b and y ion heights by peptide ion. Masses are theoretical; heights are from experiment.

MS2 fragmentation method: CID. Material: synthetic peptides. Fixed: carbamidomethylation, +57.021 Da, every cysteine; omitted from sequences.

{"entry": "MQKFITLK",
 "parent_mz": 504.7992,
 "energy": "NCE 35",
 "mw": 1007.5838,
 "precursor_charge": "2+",
 "mass": [147.1128,260.1064,324.6805,361.2445,375.2496,388.2013,431.7464,439.2789,474.3286,535.2697,621.3970,648.3538,749.4014,862.4855,877.5505],
 "rel": [3.6,34.5,1.2,17.9,7.1,7.1,6.0,9.5,19.0,7.1,51.2,11.9,100.0,21.4,10.7],
 "assignment": ["y1","b2","b5++","y3","y6++","b3","b7++","y7++","y4","b4","y5","b5","b6","b7","y7"]}

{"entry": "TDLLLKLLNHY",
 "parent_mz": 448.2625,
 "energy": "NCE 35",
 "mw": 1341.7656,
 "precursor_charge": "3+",
 "mass": [182.0812,217.0819,330.1660,342.7182,394.2267,399.2602,433.1830,450.7687,507.3108,546.2671,556.3341,563.8528,581.3531,621.3663,659.3511,684.4291],
 "rel": [1.0,19.0,11.0,2.0,5.0,1.0,9.0,2.0,41.0,6.0,4.0,100.0,4.0,17.0,8.0,1.0],
 "assignment": ["y1","b2","b3","b6++","y6++","b7++","y3","y7++","y8++","y4","b5","y9++","b10++","y10++","y5","b6"]}

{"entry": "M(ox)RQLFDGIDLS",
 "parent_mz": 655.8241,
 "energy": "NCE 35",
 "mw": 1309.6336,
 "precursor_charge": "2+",
 "mass": [219.1339,304.1438,334.1609,432.2024,432.7053,489.2473,504.2664,545.2864,546.7607,582.3064,603.3028,619.2933,692.3549,766.3618,807.3818,864.4033,879.4458,977.4873,1007.5044,1092.5143],
 "rel": [3.0,2.0,4.0,2.0,1.0,9.0,3.0,9.0,71.0,1.0,100.0,10.0,13.0,5.0,11.0,3.0,1.0,30.0,2.0,28.0],
 "assignment": ["y2","b2","y3","b3","b7++","b8++","y5","b4","b9++","y10++","b10++","y6","b5","y7","b6","b7","y8","b8","y9","b9"]}

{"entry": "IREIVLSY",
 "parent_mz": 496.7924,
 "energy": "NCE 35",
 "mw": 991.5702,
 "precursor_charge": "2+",
 "mass": [182.0812,269.1132,270.1924,362.7394,382.1973,406.2554,481.2657,512.3191,611.3875,723.3923,724.4716,811.5036],
 "rel": [42.0,72.0,10.0,2.0,30.0,25.0,8.0,13.0,48.0,4.0,100.0,75.0],
 "assignment": ["y1","y2","b2","b6++","y3","b7++","y4","b4","b5","y6","b6","b7"]}

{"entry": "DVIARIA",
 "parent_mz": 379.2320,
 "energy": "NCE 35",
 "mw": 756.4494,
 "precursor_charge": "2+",
 "mass": [215.1026,215.6423,272.1843,328.1867,334.7081,359.2401,399.2238,430.2773,543.3613,555.3250,668.4090],
 "rel": [41.0,3.0,9.0,16.0,2.0,4.0,2.0,34.0,100.0,2.0,3.0],
 "assignment": ["b2","y4++","y5++","b3","b6++","y3","b4","y4","y5","b5","b6"]}

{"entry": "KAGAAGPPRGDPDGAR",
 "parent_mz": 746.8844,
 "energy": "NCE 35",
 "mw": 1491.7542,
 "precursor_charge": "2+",
 "mass": [303.1775,515.2573,647.3184,687.3057,978.5115,1190.5913],
 "rel": [24.0,74.0,2.0,1.0,100.0,25.0],
 "assignment": ["y3","y5","y14++","y7","b11","b13"]}

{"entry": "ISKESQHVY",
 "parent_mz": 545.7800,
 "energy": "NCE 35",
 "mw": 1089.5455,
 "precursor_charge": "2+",
 "mass": [182.0812,201.1234,281.1496,329.2183,381.6745,405.7089,418.2085,445.7220,455.2431,458.2609,489.2380,633.2991,673.3515,762.3417,810.4105,890.4366,909.4789,977.4687],
 "rel": [8.0,3.0,4.0,2.0,9.0,29.0,7.0,34.0,100.0,6.0,15.0,9.0,3.0,8.0,10.0,8.0,5.0,3.0],
 "assignment": ["y1","b2","y2","b3","y6++","b7++","y3","y7++","b8++","b4","y8++","y5","b6","y6","b7","y7","b8","y8"]}